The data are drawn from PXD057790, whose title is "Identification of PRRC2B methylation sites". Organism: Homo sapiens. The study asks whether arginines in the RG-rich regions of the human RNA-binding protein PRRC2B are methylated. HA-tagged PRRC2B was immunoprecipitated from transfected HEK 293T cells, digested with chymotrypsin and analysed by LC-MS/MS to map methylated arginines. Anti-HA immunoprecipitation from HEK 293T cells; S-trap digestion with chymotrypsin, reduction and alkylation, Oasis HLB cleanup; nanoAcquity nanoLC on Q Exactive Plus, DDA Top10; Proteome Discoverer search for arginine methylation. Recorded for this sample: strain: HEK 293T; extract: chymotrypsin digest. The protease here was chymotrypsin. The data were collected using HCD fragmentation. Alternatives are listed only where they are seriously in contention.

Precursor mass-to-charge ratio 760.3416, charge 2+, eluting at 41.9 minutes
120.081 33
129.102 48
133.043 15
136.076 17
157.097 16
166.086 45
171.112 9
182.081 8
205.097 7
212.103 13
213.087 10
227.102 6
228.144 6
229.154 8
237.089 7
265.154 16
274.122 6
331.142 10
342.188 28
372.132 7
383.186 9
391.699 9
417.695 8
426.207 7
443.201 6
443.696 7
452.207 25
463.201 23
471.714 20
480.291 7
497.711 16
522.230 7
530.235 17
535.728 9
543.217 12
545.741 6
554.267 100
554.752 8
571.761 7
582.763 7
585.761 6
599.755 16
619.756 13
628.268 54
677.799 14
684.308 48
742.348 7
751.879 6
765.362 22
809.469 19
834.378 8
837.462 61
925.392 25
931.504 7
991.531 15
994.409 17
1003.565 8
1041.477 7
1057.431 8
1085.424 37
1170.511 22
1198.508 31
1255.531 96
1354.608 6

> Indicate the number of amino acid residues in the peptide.
Number of residues: 13.

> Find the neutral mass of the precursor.
The m/z less the proton mass (1.00728), all multiplied by 2, is 1518.669 Da.

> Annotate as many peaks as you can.
* 554.267 = b5
* 1255.531 = b11
* 628.268 = b11 2+
* 129.102 = int GV-CO
* 166.086 = y1
* 1085.424 = b9
* 120.081 = imm F
* 1198.508 = b10
* 342.188 = b3
* 925.392 = b8
* 463.201 = b8 2+
* 765.362 = b7
* 1170.511 = a10
* 157.097 = int GV
* 265.154 = y2
* 599.755 = b10 2+
* 133.043 = imm C(cam)
* 677.799 = b12 2+
* 212.103 = int NP
* 619.756 = b11-NH3 2+
* 543.217 = b9 2+
* 331.142 = int C[Carbamidomethyl]LG
* 213.087 = int PD
* 383.186 = b7 2+
* 171.112 = int LG
* 1057.431 = a9
* 372.132 = int PNC[Carbamidomethyl]
* 1354.608 = b12
* 228.144 = b2
* 274.122 = int C[Carbamidomethyl]L

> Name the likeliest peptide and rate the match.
{"RANPDPNC[Carbamidomethyl]C[Carbamidomethyl]LGVF": 0.99}

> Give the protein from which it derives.
Transformer-2 protein homolog beta (TRA2B, P62995), residues 111 to 123.

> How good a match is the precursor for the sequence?
Since the calculated m/z is 760.3427, the error works out to -1.4 ppm.

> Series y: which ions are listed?
y1 and y2.